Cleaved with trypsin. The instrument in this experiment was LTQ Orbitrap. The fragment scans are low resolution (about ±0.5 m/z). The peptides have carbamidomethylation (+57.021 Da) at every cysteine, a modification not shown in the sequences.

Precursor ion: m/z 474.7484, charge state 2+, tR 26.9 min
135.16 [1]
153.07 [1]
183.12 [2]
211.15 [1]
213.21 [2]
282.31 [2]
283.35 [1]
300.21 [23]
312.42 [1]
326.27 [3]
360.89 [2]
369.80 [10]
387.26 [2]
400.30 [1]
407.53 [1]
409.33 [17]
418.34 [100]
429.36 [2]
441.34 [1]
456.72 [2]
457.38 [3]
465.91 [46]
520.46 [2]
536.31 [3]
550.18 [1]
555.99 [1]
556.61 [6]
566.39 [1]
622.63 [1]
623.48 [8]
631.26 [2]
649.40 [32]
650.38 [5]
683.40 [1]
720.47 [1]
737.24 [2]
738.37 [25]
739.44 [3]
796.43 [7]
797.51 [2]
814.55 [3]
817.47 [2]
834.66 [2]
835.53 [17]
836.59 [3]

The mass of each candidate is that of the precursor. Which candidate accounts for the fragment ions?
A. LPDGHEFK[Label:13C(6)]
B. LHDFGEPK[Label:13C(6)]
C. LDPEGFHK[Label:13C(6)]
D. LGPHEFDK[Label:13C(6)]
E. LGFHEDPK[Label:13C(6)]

A, sequence LPDGHEFK[Label:13C(6)]. Matching b and y ions: 16 for A, 4 for B, 9 for C, 4 for D and 5 for E.

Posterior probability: 99%
Labelled peaks: 300.21: y2+ +FK[Label:13C(6)], 429.36: y3+ +E, 623.48: y5+ +GH, 738.37: y6+ +D, 369.80: y6++, 835.53: y7+ +P, 418.34: y7++, 326.27: b3+ +LPD, 649.40: b6+ +GHE, 796.43: b7+ +F, 282.31: y2-H2O+, 817.47: y7-H2O+, 409.33: y7-H2O++, 631.26: b6-H2O+, 465.91: p-H2O++, 650.38: b6+ isotope, 739.44: y6+ isotope, 797.51: b7+ isotope, 836.59: y7+ isotope